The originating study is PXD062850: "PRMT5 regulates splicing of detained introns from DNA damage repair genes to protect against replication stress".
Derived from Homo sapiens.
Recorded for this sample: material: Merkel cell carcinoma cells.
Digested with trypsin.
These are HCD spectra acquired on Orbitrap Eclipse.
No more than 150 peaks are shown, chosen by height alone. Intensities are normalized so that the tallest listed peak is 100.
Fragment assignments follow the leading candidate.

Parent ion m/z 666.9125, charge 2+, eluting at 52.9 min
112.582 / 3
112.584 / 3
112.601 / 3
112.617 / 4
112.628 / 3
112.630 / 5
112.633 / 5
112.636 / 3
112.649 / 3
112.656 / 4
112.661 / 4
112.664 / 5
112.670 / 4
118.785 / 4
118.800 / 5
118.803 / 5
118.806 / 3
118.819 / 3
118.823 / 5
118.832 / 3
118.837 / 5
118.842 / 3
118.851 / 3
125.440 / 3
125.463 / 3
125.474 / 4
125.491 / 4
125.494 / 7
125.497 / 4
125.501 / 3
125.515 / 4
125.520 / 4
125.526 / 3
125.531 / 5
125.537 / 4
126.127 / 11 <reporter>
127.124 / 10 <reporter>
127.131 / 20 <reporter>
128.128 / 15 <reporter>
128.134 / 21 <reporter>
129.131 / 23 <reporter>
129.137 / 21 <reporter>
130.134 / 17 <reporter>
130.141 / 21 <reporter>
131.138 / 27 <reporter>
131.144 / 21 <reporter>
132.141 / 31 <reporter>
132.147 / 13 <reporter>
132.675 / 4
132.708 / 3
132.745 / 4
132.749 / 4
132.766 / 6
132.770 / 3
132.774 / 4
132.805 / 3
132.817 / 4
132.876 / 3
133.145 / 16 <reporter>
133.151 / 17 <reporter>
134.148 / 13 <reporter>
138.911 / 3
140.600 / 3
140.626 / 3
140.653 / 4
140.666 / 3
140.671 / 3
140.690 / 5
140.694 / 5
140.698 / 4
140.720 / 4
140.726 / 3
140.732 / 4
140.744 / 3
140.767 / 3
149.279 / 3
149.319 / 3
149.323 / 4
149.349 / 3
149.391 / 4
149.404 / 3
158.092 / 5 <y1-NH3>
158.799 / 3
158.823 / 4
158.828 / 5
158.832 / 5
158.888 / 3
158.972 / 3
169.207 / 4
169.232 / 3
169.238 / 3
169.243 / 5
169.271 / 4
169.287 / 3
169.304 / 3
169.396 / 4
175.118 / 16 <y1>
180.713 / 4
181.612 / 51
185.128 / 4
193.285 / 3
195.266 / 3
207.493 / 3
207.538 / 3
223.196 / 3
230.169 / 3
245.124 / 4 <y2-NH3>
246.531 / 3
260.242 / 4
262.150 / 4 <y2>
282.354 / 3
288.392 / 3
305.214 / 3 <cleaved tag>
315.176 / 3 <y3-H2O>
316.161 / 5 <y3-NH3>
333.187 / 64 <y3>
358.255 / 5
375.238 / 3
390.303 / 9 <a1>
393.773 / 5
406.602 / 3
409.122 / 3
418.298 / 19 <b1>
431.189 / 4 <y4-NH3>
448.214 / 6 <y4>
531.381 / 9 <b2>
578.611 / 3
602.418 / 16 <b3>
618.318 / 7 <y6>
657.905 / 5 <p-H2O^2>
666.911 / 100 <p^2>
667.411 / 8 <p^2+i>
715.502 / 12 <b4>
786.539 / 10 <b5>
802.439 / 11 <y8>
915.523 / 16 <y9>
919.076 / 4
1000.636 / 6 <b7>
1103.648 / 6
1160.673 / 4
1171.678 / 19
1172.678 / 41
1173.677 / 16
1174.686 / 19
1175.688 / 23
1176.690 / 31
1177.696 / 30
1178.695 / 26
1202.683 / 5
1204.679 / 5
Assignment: [TMTpro]-ILALAVDASR [99%]
Formula: C53[13C]7H106N14[15N]2O17
Error: +0.5 ppm
Cleavages seen: 9 of 9
Species: Homo sapiens
Observed mass: 1331.810 Da